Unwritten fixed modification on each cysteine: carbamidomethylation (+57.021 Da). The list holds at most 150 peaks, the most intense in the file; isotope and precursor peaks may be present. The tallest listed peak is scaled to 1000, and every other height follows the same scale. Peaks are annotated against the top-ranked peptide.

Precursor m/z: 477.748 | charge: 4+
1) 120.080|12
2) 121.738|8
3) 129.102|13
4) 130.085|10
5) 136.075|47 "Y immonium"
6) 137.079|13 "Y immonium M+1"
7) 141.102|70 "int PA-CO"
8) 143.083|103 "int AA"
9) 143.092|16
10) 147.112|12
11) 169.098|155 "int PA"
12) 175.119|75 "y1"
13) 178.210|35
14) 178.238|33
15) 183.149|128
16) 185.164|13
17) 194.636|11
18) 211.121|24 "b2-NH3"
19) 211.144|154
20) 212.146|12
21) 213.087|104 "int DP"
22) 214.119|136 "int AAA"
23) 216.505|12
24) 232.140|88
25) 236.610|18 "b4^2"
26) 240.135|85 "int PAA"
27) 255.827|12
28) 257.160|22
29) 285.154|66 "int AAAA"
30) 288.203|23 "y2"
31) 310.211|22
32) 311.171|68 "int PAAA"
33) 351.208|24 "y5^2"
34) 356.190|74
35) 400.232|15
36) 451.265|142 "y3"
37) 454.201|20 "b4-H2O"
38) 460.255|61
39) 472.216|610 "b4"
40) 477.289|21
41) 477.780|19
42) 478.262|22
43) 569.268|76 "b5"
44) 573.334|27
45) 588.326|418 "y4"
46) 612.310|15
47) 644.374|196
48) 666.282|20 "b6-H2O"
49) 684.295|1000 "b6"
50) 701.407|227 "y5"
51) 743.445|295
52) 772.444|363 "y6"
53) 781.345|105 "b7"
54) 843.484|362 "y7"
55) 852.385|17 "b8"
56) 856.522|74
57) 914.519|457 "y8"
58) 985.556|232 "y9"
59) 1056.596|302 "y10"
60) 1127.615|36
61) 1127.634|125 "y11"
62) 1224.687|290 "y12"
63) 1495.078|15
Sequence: AREDPDPAAAAAALHYLR
Probability: 0.98
Calculated mass: 1906.9650 Da; Backbone bonds with an ion: 14 of 17; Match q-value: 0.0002; Source protein: Muskelin isoform X1 (LOC113503362, A0A7E5WL36); Organism: Trichoplusia ni; Observed mass: 1906.963 Da

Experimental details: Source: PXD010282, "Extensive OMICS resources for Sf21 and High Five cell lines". The study's record names Spodoptera frugiperda and Trichoplusia ni. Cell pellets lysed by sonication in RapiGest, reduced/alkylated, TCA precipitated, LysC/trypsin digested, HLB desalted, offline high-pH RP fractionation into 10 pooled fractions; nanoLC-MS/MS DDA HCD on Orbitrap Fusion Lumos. Sample conditions: strain: High Five; material: cells; extract: tryptic peptides, high pH reversed-phase prefractionated; method: MaxQuant Andromeda peak list, HCD FTMS. The proteins were cleaved with trypsin. The peak lists were processed by MaxQuant, which moves fragments of known charge to their 1+ m/z.